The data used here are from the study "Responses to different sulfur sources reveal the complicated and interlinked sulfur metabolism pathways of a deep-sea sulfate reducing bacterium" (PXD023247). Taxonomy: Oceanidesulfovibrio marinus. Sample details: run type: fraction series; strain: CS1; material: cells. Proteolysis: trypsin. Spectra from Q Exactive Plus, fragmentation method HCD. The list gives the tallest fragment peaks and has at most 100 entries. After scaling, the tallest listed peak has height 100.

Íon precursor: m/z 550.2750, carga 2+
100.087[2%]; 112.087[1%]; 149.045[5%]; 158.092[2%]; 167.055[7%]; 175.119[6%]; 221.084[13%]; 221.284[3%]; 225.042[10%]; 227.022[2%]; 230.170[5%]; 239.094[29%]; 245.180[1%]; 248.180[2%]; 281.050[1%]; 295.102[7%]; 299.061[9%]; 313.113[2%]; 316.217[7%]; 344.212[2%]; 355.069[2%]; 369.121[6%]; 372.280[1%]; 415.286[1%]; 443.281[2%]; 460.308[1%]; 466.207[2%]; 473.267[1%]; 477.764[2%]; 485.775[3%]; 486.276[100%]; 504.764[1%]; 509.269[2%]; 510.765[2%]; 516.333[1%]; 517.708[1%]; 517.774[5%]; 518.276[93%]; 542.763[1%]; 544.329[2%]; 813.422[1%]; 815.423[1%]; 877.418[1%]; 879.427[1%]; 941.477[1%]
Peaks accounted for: y1 at 175.119 | b1 at 344.212 | b2 at 443.281 | b3 at 544.329 | y1-NH3 at 158.092 | a1 at 316.217 | a2 at 415.286 | a3 at 516.333 | precursor-CH4SO^2 at 518.276 | immonium R-NH3 at 112.087 | tag ion at 230.170
Likeliest peptide: (tmt)-NVTM(ox)SM(ox)R
Assignment confidence: high
Mods: a TMT 6/10/11-plex tag on the N-terminus, oxidation on M4 and oxidation on M6
Chemical formula: C40[13C]4H79N12[15N]O15S2
Intensity explained: 35%
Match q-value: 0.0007
Source protein: Aspartyl/glutamyl-tRNA(Asn/Gln) amidotransferase subunit B (gatB, A0A6P1ZJX9)
Species: Oceanidesulfovibrio marinus
Neutral mass: 1098.535 Da
Order not fixed by the main ion series: M4-M6